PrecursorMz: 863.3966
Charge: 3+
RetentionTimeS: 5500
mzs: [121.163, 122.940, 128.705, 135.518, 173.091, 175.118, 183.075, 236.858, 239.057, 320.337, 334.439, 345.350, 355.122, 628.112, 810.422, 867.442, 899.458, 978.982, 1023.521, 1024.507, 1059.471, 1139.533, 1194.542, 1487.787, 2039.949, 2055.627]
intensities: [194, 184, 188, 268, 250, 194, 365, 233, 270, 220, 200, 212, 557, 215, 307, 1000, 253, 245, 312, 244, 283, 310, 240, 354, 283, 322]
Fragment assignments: y7 (867.442), b4-H2O (355.122), b2-H2O (183.075), y9 (1023.521), y6 (810.422), a2 (173.091), y16 2+ (978.982), y20 2+ (1194.542), y1 (175.118)
Leading candidate: EAGDVC(cam)YADVQK(gg)DGVGMVEYLR
P(correct): 0.90
Runners-up: none found
Mods: carbamidomethylation on C6 and a diglycine remnant of ubiquitin on K12
Error: -0.1 ppm
Cleavages seen: 6 of 21
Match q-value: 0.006
Taxon: Homo sapiens
Observed mass: 2587.168 Da

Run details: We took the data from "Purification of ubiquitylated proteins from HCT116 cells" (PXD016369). Taxon: Homo sapiens. Experimental condition: strain: HCT116; material: cells; health: colon carcinoma; treatment: untreated; dose: 0 M; time: 0 min; extract: di-Gly peptide enrichment of TUBE-captured ubiquitylated proteins. Digest: trypsin. Source instrument: Q Exactive.